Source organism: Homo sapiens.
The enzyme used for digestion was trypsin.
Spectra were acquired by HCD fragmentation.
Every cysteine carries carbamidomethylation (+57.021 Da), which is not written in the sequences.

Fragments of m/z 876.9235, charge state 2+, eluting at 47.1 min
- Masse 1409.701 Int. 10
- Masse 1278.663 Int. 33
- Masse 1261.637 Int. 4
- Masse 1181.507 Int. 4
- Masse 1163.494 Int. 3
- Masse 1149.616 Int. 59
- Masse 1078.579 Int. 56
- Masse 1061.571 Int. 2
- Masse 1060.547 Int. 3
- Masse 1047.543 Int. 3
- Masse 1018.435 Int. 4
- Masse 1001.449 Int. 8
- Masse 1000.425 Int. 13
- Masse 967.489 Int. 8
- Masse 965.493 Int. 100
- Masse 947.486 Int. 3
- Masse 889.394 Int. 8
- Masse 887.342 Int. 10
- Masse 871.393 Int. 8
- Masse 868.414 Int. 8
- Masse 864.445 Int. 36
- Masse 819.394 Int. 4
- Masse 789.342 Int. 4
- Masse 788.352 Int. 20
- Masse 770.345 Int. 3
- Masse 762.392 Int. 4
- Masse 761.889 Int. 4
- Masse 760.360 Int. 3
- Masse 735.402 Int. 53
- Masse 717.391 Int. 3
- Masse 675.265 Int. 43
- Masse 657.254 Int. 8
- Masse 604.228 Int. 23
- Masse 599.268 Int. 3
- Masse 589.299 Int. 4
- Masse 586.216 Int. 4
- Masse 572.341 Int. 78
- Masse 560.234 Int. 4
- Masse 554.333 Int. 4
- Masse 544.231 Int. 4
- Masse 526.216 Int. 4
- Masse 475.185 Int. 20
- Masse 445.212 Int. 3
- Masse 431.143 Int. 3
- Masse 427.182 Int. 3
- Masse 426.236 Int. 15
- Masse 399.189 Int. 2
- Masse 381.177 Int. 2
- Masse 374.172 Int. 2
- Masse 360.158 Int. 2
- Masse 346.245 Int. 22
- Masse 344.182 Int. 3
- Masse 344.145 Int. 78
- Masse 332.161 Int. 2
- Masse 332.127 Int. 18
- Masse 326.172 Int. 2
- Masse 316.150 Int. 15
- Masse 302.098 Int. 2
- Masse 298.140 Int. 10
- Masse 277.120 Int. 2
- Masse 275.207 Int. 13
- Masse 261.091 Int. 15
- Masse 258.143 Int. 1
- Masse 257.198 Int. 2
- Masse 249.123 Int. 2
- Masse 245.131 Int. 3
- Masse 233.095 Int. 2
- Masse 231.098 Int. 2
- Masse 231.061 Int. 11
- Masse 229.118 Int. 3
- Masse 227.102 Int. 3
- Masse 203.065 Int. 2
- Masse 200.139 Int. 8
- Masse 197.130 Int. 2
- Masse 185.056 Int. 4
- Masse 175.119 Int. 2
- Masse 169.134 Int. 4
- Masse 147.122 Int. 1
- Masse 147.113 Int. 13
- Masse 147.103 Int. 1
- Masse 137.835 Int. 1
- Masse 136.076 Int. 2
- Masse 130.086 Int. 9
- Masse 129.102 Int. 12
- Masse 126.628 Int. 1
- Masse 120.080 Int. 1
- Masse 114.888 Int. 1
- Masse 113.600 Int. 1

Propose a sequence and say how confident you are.
DDLMEALTEYPEAKK
Estimated confidence: 99%

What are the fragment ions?
147.113	y1
275.207	y2
346.245	y3
572.341	y5
735.402	y6
864.445	y7
965.493	y8
1078.579	y9
1149.616	y10
1278.663	y11
1409.701	y12
761.889	y13^2
231.061	b2
344.145	b3
475.185	b4
604.228	b5
675.265	b6
788.352	b7
889.394	b8
1018.435	b9
1181.507	b10
129.102	y1-H2O
130.086	y1-NH3
257.198	y2-H2O
554.333	y5-H2O
717.391	y6-H2O
947.486	y8-H2O
1261.637	y11-NH3
586.216	b5-H2O
657.254	b6-H2O
770.345	b7-H2O
871.393	b8-H2O
1000.425	b9-H2O
1163.494	b10-H2O
203.065	a2
316.150	a3
868.414	p-NH3^2
200.139	internal-AK
227.102	internal-PE
229.118	internal-DL
231.098	internal-TE
233.095	internal-ME-CO
245.131	internal-LM
261.091	internal-ME
298.140	internal-PEA
326.172	internal-LTE-H2O
332.127	internal-MEA
344.182	internal-LTE
360.158	internal-DLM
374.172	internal-LME
426.236	internal-PEAK
445.212	internal-LMEA
136.076	Y immonium
762.392	y13^2 M+1

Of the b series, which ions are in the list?
b2, b3, b4, b5, b6, b7, b8, b9 and b10.